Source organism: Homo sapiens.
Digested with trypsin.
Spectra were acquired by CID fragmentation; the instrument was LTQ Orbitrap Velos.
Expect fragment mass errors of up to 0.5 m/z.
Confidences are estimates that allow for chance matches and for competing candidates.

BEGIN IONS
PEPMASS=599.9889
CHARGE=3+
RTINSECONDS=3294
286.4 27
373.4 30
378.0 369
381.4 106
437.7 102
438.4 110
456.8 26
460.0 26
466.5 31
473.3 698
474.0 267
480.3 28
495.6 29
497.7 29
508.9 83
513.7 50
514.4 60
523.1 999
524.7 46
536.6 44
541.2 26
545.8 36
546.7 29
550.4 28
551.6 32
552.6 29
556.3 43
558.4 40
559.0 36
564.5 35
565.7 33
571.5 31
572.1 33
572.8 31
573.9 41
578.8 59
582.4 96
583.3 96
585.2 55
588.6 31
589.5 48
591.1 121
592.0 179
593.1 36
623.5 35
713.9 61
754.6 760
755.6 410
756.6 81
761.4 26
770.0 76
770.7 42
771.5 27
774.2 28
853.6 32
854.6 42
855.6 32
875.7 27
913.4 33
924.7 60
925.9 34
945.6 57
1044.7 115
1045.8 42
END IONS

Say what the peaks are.
y3 (373.4), y7++ (378.0), b6++ or b10+++ (381.4), b7++ (437.7), b8++ (473.3), b9++ (523.1), y5 (558.4), b10++ (571.5), y7 (754.6), y7 M+1 (755.6), b6 (761.4), b14++ (770.0), y14++ (774.2), y8 (853.6), y9 (924.7), y9 M+1 (925.9), b8 (945.6), b9 (1044.7), b9 M+1 (1045.8)

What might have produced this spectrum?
{"NHDHQEIAVPVANLKL": "99%"}

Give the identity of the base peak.
The annotation at m/z 523.1 is b9++, which stands for the first 9 residues (NHDHQEIAV), charge 2+.

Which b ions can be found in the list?
b6, b7, b8, b9, b10 and b14.

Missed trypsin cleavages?
It contains 1, located after K15.